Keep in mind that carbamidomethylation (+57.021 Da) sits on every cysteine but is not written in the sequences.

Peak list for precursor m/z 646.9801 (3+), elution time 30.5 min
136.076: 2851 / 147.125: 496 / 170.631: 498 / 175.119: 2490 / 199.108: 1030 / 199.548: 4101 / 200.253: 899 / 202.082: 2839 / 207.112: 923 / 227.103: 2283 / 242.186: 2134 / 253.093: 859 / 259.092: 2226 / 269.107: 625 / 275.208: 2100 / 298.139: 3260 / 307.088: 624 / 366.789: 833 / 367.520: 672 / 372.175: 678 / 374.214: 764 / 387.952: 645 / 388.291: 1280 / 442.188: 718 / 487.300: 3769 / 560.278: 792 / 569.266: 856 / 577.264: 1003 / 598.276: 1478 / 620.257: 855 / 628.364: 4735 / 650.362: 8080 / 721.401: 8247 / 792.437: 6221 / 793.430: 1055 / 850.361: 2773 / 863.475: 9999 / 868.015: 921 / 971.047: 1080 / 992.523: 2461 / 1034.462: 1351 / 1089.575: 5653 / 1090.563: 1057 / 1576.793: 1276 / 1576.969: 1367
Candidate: SNMHKHDPEAAAYLQAR (confident)
Modifications: none | Formula: C82H127N27O26S | Calculated mass: 1937.9166 Da | Share of listed intensity explained: 65% | Backbone bonds with an ion: 11 of 16 | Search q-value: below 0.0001 | Taxon: Schistosoma mansoni | Observed mass: 1937.918 Da
Fragment annotation: {"y8": 863.475, "y6": 721.401, "y5": 650.362, "y7": 792.437, "y10": 1089.575, "y4": 487.300, "PEA internal": 298.139, "imm. Y": 136.076, "b2": 202.082, "b7": 850.361, "y1": 175.119, "y9": 992.523, "PE internal": 227.103, "b5": 598.276, "PE-CO internal": 199.108, "HD internal": 253.093, "y3": 374.214, "MH internal": 269.107}

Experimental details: The sample analysed here came from Schistosoma mansoni. The sample: material: esophageal fragment; time: adult, 45 days after mouse infection. enzyme=trypsin.